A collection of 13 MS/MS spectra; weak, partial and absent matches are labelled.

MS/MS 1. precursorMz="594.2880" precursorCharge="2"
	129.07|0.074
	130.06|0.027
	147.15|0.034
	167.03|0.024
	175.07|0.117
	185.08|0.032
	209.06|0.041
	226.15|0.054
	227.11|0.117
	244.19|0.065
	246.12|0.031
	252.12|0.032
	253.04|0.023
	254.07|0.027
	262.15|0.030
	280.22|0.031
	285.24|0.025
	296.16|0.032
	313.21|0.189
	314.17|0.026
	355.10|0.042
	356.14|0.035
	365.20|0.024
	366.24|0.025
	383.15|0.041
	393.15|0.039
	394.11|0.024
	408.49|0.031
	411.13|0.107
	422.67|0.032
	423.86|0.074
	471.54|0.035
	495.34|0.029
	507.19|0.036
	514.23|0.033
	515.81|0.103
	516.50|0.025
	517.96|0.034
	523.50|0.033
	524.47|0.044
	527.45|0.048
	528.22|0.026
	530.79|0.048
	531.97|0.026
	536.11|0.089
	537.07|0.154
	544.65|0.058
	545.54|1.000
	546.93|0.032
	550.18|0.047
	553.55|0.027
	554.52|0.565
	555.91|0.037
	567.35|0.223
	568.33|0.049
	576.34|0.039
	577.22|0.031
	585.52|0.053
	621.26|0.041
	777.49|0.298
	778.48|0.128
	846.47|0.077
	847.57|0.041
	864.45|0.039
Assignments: 175.07 y1 +R, 262.15 y2 +S, 313.21 b2 +RR, 244.19 y2-H2O, 777.49 y7-H3PO4, 296.16 b2-NH3, 129.07 a1, 285.24 a2, 545.54 prec-H3PO4++, 778.48 y7-H3PO4 M+1
Best candidate: RRS[+79.9663]YPSVSR
Posterior probability: 55%
Other possibilities: RRSYPS[+79.9663]VSR - 20%; RRSYPSVS[+79.9663]R - 15%
Too few site-determining ions to place the modification firmly.

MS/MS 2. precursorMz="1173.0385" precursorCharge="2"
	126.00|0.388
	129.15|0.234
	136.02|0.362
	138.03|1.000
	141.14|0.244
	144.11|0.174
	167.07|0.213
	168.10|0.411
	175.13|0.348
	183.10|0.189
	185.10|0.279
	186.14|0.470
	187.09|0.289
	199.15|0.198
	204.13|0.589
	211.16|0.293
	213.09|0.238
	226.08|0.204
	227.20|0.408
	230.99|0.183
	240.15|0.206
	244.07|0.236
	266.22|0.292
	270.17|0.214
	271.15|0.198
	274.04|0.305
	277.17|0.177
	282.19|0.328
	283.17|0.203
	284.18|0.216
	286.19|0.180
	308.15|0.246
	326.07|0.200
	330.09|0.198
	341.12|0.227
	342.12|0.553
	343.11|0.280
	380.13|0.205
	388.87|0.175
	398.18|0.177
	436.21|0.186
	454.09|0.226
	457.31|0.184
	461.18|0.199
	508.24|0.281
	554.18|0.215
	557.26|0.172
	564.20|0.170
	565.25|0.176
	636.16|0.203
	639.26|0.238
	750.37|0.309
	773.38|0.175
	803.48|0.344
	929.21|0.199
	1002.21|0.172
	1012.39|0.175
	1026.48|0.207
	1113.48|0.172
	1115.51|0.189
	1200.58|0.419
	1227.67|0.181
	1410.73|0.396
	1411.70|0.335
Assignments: none
Best candidate: no reliable match

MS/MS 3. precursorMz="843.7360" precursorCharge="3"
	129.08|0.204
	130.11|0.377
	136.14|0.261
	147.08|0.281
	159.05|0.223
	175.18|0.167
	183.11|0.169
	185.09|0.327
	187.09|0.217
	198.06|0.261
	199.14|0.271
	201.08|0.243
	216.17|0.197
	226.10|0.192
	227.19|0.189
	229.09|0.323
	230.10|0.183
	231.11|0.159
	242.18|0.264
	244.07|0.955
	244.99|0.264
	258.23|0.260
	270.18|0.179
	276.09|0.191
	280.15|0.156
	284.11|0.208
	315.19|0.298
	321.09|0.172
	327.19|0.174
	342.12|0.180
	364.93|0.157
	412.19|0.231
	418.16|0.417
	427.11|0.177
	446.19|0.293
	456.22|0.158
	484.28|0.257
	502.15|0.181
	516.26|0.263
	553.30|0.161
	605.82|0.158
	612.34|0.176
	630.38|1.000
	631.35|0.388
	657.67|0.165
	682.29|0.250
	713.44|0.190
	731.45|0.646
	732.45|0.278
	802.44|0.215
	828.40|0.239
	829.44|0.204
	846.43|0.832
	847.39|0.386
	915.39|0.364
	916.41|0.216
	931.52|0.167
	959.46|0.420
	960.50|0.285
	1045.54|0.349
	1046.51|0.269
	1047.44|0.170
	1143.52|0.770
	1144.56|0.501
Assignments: none
Best candidate: not identified

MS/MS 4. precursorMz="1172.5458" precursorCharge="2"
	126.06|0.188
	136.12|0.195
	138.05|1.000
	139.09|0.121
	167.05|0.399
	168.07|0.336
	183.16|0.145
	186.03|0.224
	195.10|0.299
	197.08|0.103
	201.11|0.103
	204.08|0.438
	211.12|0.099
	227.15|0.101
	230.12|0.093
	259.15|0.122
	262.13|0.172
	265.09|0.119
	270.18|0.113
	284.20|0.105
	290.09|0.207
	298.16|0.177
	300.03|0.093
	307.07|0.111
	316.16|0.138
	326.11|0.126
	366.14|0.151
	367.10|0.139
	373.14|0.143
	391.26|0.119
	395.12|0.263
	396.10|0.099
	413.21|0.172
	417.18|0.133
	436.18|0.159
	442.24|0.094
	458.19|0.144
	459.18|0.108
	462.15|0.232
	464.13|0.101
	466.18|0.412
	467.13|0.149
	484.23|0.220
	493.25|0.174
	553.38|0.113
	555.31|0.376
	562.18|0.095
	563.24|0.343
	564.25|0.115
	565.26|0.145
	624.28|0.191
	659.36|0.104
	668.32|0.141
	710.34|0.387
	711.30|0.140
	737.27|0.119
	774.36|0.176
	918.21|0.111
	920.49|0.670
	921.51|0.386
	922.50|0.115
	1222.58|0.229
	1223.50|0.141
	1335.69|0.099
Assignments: none
Best candidate: unknown

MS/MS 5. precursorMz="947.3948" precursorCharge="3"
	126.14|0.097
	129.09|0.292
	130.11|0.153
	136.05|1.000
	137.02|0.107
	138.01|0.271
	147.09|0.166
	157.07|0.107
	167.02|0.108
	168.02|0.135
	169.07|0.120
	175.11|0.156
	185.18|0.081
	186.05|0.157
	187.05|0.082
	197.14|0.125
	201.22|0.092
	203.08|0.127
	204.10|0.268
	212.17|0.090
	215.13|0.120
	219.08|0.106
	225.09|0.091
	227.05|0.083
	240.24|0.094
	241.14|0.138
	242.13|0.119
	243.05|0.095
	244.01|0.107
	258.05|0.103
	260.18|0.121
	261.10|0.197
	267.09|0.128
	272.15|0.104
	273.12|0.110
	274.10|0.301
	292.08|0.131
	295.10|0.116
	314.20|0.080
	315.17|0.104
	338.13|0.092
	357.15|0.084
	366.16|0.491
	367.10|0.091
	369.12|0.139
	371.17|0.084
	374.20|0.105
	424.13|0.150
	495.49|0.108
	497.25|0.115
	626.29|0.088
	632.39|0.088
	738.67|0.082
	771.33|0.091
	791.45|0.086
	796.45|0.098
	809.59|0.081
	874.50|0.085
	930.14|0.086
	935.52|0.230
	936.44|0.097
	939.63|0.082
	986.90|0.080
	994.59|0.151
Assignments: none
Best candidate: none found

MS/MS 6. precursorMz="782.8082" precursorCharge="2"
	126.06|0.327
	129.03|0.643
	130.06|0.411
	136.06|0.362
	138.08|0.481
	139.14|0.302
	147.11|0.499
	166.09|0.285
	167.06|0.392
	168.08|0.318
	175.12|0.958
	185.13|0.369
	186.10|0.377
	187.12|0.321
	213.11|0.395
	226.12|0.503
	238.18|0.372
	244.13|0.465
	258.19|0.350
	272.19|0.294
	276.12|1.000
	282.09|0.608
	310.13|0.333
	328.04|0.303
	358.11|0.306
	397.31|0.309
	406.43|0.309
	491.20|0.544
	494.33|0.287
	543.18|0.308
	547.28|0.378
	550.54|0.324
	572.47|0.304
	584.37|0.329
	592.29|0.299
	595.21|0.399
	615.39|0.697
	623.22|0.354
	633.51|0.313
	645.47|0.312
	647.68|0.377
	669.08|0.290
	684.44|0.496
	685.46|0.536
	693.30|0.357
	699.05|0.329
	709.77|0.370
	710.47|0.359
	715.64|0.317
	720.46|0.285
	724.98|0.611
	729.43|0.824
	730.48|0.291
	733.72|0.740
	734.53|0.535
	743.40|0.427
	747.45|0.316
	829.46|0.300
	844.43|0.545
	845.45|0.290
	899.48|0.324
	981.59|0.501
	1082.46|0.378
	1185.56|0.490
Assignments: 175.12 y1 +R, 276.12 y2 +T, 615.39 y5 +PLE, 729.43 y6 +N, 844.43 y7 +D, 981.59 y8 +H, 1082.46 y9 +T, 1185.56 y10 +C, 167.06 b2-H3PO4, 282.09 b3-H3PO4, 623.22 b6-H3PO4, 733.72 prec-H3PO4++, 730.48 y6 M+1, 845.45 y7 M+1
Best candidate: S[+79.9663]PDCTHDNPLETR
Posterior probability: 99%
Other possibilities: none
Taxon: Mus musculus

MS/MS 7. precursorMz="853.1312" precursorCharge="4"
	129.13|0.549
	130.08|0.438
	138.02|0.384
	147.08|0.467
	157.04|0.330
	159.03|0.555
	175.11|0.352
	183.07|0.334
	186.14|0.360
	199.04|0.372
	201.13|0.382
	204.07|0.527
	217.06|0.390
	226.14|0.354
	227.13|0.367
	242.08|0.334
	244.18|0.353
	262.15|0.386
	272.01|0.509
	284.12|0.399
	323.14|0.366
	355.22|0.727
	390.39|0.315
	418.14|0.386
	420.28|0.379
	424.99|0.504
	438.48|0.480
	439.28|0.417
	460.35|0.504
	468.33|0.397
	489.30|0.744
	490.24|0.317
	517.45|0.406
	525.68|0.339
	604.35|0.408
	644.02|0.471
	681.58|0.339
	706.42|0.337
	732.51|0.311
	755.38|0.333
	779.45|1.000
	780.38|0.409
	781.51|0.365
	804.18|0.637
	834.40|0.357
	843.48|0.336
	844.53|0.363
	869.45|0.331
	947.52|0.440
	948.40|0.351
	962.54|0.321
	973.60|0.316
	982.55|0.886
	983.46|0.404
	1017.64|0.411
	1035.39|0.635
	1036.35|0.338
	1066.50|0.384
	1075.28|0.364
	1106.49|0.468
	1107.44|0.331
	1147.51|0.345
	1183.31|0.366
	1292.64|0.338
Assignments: 147.08 y1 +K, 262.15 y2 +D, 418.14 y4 +GV, 489.30 y5 +A, 604.35 y6 +D, 948.40 y9 +SEQ, 1035.39 y10 +S, 1106.49 y11 +A, 1292.64 y12 +W, 869.45 y16++, 982.55 y18++ +PE, 1075.28 y20++ +AN, 1183.31 y22++ +SE, 355.22 b4, 468.33 b5 +I, 129.13 y1-H2O, 779.45 b8-H3PO4, 947.52 b10-H3PO4, 183.07 a2, 159.03 immonium W, 490.24 y5 M+1, 780.38 b8-H3PO4 M+1, 1036.35 y10 M+1, 1107.44 y11 M+1
Best candidate: IPSGILES[+79.9663]PASEANPEGHNHWASSEQDAGVDK
Posterior probability: 90%
Other possibilities: IPSGILESPAS[+79.9663]EANPEGHNHWASSEQDAGVDK - 5%
Too few site-determining ions to place the modification firmly.
Taxon: Mus musculus

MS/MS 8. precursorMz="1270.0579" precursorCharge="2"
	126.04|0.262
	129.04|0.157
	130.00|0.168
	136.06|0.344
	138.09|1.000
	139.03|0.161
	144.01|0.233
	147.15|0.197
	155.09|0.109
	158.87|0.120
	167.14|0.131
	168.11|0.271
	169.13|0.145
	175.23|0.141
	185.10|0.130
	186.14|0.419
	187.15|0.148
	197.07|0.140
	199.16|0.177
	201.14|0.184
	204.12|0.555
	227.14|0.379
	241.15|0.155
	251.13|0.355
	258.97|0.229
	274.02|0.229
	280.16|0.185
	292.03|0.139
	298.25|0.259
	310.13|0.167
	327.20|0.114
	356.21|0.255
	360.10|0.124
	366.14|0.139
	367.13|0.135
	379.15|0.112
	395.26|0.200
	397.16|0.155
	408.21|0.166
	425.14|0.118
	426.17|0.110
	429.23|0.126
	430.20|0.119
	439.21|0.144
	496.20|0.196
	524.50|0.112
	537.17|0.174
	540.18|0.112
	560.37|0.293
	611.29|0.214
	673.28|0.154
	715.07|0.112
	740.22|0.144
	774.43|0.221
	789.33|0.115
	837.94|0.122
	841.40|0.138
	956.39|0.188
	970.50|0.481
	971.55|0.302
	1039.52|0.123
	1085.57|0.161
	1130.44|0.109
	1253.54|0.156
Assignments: none
Best candidate: no peptide assigned

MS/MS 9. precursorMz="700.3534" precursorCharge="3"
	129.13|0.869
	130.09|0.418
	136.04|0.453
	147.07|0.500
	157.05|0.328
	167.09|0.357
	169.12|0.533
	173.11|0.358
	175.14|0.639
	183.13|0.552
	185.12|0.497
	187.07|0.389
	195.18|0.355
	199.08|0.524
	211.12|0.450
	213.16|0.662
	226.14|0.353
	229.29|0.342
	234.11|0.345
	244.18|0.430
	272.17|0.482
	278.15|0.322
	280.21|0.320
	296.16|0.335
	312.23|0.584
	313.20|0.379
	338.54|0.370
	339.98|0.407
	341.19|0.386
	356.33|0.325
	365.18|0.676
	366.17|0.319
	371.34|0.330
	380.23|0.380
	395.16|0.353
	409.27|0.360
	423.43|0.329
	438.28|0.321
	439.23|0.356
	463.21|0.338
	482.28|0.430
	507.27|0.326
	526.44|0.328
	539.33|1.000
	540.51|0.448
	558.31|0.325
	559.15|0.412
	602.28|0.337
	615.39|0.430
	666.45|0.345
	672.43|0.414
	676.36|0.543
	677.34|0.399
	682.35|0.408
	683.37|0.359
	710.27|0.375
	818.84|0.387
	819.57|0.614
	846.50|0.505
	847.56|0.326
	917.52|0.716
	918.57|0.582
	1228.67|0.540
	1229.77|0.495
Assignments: 229.29 y2 +PL, 482.28 y4 +PR, 539.33 y5 +G, 676.36 y6 +H, 846.50 y8 +GL, 917.52 y9 +A, 1228.67 y12 +PDV, 818.84 y16++, 296.16 b3 +GTH, 463.21 b4 +S[+79.9663], 211.12 y2-H2O, 365.18 b4-H3PO4, 540.51 y5 M+1, 847.56 y8 M+1, 1229.77 y12 M+1
Best candidate: GTHS[+79.9663]PPLTPDVAGLHGPRPL
Posterior probability: 90%
Other possibilities: GTHSPPLT[+79.9663]PDVAGLHGPRPL - 5%
Too few site-determining ions to place the modification firmly.
Taxon: Mus musculus

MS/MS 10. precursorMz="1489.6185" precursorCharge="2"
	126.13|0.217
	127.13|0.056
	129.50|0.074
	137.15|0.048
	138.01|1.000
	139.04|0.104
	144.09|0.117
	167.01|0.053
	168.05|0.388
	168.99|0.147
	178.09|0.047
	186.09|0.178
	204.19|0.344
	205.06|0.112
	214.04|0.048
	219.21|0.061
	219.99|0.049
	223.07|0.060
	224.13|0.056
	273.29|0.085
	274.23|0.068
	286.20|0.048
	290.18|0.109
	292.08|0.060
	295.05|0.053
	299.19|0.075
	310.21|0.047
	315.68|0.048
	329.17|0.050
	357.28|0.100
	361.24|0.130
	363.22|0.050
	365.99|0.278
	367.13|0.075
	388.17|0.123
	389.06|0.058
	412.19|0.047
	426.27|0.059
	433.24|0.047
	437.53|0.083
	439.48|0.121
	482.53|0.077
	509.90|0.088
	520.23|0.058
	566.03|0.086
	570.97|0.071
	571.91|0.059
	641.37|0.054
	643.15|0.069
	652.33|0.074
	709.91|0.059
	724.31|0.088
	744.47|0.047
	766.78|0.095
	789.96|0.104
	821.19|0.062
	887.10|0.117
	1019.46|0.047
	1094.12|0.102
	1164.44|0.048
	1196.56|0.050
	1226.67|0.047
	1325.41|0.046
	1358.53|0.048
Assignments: none
Best candidate: unassigned

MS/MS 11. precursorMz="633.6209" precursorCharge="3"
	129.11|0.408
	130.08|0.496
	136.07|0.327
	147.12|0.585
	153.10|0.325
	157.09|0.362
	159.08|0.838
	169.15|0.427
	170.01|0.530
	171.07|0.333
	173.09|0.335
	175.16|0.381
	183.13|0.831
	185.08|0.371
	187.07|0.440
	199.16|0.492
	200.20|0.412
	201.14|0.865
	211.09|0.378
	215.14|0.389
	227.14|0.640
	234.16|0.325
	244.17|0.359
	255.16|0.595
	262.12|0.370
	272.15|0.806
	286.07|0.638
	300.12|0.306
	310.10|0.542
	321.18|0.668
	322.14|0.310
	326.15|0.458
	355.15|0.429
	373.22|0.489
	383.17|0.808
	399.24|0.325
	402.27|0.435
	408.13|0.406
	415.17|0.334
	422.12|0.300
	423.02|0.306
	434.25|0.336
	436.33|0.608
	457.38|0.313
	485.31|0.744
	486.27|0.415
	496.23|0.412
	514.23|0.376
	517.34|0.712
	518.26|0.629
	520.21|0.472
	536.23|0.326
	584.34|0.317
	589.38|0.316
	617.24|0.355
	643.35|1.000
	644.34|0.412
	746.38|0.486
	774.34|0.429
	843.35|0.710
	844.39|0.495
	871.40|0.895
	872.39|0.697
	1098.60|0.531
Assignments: none
Best candidate: no confident match

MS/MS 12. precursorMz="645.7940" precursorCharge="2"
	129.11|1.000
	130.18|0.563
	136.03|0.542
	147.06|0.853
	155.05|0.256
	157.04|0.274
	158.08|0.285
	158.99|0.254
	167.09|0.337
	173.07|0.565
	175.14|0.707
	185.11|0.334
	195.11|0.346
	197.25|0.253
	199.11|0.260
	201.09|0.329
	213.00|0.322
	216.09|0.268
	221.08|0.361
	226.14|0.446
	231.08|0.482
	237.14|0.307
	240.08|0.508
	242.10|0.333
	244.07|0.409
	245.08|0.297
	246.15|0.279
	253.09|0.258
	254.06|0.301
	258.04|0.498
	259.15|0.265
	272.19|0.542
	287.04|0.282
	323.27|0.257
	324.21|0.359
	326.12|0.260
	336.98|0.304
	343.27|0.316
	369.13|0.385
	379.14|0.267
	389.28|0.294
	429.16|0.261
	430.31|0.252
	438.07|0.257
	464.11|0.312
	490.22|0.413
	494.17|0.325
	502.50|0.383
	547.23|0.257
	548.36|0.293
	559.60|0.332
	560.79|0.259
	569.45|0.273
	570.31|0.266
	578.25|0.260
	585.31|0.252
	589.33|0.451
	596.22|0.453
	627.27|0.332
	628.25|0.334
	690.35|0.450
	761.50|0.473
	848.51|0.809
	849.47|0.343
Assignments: none
Best candidate: no peptide assigned

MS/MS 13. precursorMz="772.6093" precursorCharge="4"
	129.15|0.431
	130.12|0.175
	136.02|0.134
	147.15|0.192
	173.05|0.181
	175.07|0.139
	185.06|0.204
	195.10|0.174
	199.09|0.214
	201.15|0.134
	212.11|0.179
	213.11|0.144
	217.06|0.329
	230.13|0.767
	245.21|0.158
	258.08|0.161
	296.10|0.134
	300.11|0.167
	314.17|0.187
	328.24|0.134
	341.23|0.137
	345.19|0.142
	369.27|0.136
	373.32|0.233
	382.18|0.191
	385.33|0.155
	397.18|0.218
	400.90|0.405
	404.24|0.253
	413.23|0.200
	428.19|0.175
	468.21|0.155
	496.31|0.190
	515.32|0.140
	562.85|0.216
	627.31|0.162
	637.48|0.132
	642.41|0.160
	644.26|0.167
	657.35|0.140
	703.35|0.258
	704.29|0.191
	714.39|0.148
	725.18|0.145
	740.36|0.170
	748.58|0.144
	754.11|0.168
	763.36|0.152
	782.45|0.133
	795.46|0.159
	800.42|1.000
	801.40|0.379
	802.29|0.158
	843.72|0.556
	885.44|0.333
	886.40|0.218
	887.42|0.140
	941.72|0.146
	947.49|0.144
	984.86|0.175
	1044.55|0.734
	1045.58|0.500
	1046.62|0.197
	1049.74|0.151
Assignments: none
Best candidate: none found

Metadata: Species: Mus musculus. Instrument = Orbitrap Fusion Lumos. MS2 resolution: low (0.5 m/z tolerance).